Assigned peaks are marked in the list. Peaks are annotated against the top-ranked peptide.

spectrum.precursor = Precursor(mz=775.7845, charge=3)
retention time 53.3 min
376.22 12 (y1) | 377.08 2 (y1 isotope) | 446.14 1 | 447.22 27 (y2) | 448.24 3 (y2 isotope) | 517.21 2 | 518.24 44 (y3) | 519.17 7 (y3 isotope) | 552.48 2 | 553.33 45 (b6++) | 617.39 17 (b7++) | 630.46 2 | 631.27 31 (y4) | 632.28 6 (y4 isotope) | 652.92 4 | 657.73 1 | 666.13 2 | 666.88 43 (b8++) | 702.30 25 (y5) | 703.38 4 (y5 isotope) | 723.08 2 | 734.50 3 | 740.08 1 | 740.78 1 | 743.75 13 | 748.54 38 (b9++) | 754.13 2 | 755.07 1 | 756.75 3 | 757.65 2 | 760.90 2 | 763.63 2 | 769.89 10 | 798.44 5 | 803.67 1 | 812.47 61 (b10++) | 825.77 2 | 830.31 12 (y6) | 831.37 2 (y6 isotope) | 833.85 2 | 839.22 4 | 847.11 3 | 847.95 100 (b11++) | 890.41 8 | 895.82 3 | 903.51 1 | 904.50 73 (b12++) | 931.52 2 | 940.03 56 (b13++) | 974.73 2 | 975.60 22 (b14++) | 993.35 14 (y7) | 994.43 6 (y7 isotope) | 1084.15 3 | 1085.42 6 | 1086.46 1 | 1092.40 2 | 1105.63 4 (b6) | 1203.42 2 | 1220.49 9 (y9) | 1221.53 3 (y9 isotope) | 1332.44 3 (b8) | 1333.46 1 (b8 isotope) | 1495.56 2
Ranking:
#1 (tmt)-K(tmt)NSTTDQVYQAIAAK(tmt): 0.98
Calculated monoisotopic mass: 2324.3308 Da
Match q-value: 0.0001
Protein match: Sorting nexin-27 (Snx27, Q3UHD6)
Position in protein: 291-305
Neutral mass: 2324.332 Da

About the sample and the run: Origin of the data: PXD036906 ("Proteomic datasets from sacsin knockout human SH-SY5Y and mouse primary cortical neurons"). Taxonomy: Mus musculus. enzyme=trypsin. Dissociation method: CID. Fragment tolerance: 0.5 m/z.